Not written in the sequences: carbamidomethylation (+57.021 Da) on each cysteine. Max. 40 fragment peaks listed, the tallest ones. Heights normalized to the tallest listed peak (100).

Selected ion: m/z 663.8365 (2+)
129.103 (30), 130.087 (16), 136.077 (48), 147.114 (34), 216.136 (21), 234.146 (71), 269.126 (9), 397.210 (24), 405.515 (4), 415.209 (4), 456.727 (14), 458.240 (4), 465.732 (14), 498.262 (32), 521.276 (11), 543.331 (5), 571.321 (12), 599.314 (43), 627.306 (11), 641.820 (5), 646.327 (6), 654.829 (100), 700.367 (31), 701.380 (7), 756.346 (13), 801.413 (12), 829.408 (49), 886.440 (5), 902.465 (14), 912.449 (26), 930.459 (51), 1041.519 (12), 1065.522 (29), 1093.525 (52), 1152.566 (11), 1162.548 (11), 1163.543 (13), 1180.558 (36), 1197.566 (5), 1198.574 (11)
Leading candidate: ERATIEETYSK, probability 99%
Formula: C56H91N15O22 | Error: +9.1 ppm | Share of listed intensity explained: 94% | Backbone bonds with an ion: 9 of 10 | From protein: F-BAR domain only protein 1 (FCHO1, O14526) | Position in protein: 39-49 | Protein's organism: Homo sapiens | Neutral mass: 1325.658 Da | Order not fixed by the main ion series: A3-T4
Annotated peaks:
mz,ion
129.10,y1-H2O
130.09,y1-NH3
136.08,Imm-Y
147.11,y1
216.14,y2-H2O
234.15,y2
269.13,b2-NH3
397.21,y3
415.21,b7²⁺
456.73,b8-H2O²⁺
458.24,b4
465.73,b8²⁺
498.26,y4
543.33,a5
571.32,b5
599.31,y10²⁺
627.31,y5
654.83,prec-H2O²⁺
700.37,b6
756.35,y6
801.41,a7
829.41,b7
902.47,a8
912.45,b8-H2O
930.46,b8
1041.52,y9
1065.52,a9
1093.53,b9
1152.57,a10
1162.55,b10-H2O
1163.54,b10-H2O iso1
1180.56,b10

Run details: Sample source (organism): Homo sapiens. Peptides were produced with trypsin as the protease. Fragmentation mode: HCD.